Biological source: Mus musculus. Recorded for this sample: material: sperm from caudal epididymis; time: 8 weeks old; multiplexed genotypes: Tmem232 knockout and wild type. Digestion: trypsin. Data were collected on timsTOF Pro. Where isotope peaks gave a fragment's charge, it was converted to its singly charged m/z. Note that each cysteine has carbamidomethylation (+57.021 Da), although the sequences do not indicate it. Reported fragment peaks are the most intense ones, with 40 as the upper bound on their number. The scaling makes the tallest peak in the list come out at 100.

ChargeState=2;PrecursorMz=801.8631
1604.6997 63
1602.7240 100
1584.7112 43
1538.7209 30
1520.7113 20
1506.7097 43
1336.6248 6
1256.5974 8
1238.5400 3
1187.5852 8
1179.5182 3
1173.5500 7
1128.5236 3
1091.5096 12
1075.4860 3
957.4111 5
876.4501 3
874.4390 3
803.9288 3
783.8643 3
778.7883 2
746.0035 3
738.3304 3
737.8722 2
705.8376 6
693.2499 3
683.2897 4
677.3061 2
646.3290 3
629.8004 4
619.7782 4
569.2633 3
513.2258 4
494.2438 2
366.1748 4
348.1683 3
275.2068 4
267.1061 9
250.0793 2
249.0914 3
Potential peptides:
#1 EHVM[Oxidation]SEIDNNKDR | 90%
PTMs: oxidation on M4; Elemental formula: C63H103N21O26S; Precursor error: +0.8 ppm; Share of listed intensity explained: 32%; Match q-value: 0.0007; Source protein: Nucleobindin-2 (Nucb2, P81117); Position in protein: 299-311; Precursor neutral mass: 1601.712 Da
Fragment ions: 1602.7240 parent | 267.1061 b2 | 1173.5500 y10-64 | 1336.6248 y11 | 957.4111 b8 | 366.1748 b3 | 646.3290 y5 | 874.4390 y7 | 348.1683 b3-18